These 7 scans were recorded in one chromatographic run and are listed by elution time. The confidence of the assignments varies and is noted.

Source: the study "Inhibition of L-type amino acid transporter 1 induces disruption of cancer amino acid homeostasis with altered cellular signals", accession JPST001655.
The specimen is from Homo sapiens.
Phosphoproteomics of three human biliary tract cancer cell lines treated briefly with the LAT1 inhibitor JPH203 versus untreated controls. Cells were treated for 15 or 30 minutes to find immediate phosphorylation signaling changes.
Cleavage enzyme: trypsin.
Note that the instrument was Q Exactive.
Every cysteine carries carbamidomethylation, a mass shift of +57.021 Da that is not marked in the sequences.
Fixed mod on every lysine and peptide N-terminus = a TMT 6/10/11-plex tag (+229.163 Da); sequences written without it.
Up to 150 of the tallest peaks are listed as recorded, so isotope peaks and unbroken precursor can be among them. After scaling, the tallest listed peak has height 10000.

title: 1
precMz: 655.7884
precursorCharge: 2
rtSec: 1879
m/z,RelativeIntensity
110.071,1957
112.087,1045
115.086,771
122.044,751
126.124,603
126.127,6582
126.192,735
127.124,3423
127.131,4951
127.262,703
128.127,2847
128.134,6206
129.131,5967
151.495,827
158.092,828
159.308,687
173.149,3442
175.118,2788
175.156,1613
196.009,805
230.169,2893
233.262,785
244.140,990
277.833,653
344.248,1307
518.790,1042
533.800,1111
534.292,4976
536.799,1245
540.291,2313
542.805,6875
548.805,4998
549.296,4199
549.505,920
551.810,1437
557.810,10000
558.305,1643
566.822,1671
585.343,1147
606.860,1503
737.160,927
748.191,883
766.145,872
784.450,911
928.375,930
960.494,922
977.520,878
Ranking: none found

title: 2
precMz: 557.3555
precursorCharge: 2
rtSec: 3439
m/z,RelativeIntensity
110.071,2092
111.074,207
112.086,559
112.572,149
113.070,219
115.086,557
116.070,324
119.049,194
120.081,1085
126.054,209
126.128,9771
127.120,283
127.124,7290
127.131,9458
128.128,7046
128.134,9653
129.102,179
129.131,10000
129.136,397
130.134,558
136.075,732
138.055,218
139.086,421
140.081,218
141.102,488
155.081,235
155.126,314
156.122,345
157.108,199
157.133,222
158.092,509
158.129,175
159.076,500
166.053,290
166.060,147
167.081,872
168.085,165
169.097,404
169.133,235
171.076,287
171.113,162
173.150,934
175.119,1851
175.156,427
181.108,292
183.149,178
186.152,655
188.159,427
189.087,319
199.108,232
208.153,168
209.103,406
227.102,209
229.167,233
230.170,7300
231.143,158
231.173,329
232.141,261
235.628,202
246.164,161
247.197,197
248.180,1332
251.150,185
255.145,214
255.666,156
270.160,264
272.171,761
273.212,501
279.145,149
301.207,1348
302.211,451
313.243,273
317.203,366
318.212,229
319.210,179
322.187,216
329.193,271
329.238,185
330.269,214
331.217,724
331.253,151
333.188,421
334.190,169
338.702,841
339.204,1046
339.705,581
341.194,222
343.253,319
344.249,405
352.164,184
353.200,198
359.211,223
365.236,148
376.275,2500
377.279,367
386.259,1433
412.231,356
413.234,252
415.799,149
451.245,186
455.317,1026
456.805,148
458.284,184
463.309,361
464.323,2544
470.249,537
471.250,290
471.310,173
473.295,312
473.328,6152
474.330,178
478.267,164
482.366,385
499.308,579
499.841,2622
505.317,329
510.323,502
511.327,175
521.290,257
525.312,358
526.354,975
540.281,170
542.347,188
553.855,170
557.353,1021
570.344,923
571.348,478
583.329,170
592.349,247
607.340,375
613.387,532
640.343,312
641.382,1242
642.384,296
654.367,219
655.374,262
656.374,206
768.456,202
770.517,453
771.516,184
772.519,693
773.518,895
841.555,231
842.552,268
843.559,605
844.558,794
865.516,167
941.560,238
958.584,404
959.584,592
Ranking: no peptide assigned

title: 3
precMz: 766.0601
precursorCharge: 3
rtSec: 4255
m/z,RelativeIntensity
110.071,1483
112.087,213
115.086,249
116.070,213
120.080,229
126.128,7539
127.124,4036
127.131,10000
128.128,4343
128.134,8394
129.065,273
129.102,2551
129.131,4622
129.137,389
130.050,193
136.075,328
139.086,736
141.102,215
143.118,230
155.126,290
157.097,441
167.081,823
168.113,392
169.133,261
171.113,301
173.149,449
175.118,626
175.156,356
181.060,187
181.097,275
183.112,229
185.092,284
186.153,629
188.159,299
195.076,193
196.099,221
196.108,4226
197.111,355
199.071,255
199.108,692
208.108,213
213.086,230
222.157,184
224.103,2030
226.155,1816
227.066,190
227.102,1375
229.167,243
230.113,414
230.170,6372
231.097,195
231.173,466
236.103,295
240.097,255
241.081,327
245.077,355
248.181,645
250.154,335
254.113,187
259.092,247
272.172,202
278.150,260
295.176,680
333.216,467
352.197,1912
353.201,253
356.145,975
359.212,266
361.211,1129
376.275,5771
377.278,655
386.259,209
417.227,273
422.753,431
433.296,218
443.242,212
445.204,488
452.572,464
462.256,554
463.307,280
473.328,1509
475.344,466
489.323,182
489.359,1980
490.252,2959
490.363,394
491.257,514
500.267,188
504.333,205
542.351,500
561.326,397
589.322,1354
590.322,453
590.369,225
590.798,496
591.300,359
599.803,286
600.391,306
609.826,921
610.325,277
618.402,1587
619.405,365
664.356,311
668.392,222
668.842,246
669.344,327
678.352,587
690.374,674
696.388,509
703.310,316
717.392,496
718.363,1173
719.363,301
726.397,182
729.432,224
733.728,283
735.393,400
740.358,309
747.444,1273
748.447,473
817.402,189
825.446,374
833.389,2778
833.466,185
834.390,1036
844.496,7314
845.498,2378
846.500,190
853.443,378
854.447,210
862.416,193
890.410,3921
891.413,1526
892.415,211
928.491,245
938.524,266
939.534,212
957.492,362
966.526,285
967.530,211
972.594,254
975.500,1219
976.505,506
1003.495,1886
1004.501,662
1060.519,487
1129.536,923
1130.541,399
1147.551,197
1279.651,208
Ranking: no peptide assigned

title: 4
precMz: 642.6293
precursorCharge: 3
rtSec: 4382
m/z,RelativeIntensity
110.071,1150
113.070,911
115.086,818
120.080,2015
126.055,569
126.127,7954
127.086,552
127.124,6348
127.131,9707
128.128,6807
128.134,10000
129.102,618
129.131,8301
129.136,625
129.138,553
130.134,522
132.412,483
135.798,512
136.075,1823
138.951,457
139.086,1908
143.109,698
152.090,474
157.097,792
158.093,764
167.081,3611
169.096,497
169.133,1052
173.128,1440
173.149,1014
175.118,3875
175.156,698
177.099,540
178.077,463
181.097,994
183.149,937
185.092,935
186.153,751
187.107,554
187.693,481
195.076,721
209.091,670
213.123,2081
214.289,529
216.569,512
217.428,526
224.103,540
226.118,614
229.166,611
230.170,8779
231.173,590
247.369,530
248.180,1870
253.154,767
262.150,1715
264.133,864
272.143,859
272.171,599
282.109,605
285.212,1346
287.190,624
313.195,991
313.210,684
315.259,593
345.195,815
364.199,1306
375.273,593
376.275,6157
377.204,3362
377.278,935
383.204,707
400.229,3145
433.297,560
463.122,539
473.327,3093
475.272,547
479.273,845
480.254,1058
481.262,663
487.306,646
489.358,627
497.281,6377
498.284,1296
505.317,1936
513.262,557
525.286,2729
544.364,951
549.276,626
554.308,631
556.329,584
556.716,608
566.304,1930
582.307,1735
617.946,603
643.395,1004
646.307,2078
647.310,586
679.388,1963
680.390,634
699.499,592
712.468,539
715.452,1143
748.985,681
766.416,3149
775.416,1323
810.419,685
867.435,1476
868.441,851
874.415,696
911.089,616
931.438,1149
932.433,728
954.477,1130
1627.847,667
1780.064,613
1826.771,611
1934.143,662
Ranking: not identified

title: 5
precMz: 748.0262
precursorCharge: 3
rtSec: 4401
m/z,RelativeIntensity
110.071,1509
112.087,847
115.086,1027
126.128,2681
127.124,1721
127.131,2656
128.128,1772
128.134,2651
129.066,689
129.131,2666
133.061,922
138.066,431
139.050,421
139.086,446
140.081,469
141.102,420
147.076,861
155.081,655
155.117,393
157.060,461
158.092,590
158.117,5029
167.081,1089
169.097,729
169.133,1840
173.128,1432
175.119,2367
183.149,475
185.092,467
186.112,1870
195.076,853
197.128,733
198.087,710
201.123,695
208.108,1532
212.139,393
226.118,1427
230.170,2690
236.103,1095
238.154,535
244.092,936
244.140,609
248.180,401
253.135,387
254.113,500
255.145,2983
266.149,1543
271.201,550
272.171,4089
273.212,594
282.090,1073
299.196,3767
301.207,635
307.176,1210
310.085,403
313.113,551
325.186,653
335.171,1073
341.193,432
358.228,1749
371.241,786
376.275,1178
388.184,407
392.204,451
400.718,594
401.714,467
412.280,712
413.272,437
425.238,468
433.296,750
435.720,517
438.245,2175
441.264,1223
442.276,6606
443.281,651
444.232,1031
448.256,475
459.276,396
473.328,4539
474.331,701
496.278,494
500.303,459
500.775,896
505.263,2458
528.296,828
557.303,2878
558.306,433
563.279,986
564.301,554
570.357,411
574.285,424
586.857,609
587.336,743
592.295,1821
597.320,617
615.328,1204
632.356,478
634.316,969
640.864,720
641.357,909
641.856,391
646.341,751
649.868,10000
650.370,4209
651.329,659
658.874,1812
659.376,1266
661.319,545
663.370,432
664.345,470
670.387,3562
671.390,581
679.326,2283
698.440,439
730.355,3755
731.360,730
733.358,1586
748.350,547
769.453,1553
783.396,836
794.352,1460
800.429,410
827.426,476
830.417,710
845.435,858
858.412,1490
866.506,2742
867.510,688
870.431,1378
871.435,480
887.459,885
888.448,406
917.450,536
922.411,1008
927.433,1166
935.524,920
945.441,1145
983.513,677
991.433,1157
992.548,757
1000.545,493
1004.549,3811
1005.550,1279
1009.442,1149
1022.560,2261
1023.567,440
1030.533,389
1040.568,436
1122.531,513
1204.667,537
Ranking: none found

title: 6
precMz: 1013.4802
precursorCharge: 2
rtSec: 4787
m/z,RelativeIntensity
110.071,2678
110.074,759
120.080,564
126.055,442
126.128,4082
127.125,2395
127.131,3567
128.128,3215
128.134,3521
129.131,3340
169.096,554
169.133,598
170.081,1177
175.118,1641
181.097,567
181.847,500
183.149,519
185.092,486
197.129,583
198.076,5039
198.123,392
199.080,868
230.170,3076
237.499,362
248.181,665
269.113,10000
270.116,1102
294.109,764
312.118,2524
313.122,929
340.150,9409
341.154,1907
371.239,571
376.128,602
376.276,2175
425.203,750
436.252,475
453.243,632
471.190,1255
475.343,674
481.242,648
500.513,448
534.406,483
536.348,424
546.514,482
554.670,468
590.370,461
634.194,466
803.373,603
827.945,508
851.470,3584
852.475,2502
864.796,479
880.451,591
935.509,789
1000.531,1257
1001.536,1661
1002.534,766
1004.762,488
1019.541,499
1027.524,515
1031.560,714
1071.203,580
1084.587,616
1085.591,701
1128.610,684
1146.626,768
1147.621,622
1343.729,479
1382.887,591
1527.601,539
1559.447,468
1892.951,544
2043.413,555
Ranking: not identified

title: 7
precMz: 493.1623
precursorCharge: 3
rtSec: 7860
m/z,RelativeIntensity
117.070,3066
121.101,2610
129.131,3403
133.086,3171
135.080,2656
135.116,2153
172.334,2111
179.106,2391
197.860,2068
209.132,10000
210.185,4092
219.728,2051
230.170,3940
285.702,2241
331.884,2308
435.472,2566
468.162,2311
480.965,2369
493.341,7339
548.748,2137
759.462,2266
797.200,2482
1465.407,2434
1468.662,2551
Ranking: none found